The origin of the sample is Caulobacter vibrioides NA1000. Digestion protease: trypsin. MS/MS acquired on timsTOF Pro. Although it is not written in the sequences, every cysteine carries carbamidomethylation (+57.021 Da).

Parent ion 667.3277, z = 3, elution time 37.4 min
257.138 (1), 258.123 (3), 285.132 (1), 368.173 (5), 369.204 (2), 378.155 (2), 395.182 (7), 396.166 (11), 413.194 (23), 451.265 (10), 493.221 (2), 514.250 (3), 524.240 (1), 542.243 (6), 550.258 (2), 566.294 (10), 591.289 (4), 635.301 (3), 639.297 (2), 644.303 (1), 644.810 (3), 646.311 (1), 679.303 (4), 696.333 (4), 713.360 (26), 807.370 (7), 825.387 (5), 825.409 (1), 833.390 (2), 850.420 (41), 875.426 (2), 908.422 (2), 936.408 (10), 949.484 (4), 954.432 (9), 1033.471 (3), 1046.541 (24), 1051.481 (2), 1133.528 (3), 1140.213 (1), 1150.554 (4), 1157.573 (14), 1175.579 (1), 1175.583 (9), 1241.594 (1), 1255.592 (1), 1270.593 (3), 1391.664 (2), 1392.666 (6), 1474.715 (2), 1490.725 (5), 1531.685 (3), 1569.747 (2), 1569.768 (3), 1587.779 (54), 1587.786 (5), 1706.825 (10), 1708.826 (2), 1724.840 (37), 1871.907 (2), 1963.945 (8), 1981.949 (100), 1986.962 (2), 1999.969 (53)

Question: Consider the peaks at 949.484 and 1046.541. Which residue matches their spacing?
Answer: It works out to 97.057, which fits proline (P) (residue mass 97.053).

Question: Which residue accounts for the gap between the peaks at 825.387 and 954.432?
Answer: Measured gap 129.045 versus residue mass 129.043: a match to glutamate (E).

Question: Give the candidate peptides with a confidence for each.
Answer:
#1 QFHPVTDEPVHFDLYR	almost certain

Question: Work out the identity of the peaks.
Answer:
258.123  b2-H2O
395.182  b3-H2O
396.166  b3-NH3
413.194  b3
451.265  y3
493.221  b4-NH3
542.243  int. PVTDE
566.294  y4
635.301  b11-H2O(2+)
639.297  int. PVTDEP
644.303  b11(2+)
696.333  y11(2+)
713.360  y5
807.370  b7-H2O
825.387  b7
833.390  y6-NH3
850.420  y6
949.484  y7
954.432  b8
1033.471  b9-H2O
1046.541  y8
1051.481  b9
1133.528  b10-NH3
1150.554  b10
1157.573  y9-H2O
1175.583  y9
1270.593  b11-NH3
1391.664  y11
1490.725  y12
1531.685  b13-H2O
1569.768  y13-H2O
1587.779  y13
1706.825  y14-H2O
1724.840  y14
1871.907  y15
1999.969  p

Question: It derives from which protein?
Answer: Large ribosomal subunit protein bL25 (rplY, B8GZU9), residues 80 to 95.